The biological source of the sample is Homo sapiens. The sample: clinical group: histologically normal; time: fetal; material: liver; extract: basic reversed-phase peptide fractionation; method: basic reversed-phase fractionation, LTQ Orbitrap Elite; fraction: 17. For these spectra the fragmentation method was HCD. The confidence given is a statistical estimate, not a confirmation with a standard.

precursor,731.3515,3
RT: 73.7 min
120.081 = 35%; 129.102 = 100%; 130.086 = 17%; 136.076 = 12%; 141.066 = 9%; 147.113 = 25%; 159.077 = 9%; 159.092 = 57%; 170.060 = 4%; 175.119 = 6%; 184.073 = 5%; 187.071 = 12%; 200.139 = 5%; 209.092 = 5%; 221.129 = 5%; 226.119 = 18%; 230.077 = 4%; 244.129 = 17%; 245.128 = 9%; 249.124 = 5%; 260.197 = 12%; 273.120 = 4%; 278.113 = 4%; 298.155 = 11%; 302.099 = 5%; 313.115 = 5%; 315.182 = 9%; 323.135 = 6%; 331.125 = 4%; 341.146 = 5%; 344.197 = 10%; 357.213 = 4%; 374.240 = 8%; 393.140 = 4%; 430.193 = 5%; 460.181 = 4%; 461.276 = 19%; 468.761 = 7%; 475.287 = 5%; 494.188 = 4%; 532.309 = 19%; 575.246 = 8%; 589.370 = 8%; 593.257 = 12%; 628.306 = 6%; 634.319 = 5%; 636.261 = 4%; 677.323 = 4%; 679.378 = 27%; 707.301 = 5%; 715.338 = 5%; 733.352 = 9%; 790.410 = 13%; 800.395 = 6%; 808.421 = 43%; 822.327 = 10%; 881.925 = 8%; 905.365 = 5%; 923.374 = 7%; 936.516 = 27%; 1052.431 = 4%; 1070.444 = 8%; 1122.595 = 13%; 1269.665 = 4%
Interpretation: ADDKYNDTFWKEFGTNIK (0.99)
Mods: none; Elemental formula: C100H142N24O32; Calculated monoisotopic mass: 2191.0222 Da; Mass error: +4.8 ppm; Backbone bonds with an ion: 16 of 17; Protein match: Endoplasmin (HSP90B1, P14625); Location: 476-493; Measured neutral mass: 2191.033 Da
Peak assignments: {"immonium F": 120.08, "y1-H2O": 129.10, "y1-NH3": 130.09, "immonium Y": 136.08, "y1": 147.11, "a2": 159.08, "immonium W": 159.09, "b2": 187.07, "internal-TF-CO": 221.13, "internal-ND": 230.08, "internal-DK": 244.13, "internal-TF": 249.12, "y2": 260.20, "internal-GTN": 273.12, "internal-YN": 278.11, "b3": 302.10, "internal-NDT-H2O": 313.12, "internal-WK": 315.18, "internal-NDT": 331.13, "y3-NH3": 357.21, "y3": 374.24, "internal-YND": 393.14, "b4": 430.19, "y8(2+)": 468.76, "y4": 475.29, "internal-YNDT": 494.19, "y5": 532.31, "b5-H2O": 575.25, "b5": 593.26, "y6": 679.38, "b6": 707.30, "y7-H2O": 790.41, "y13(2+)": 800.40, "y7": 808.42, "b7": 822.33, "y14(2+)": 881.93, "b8-H2O": 905.37, "b8": 923.37, "y8": 936.52, "b9-H2O": 1052.43, "b9": 1070.44, "y9": 1122.60, "y10": 1269.67}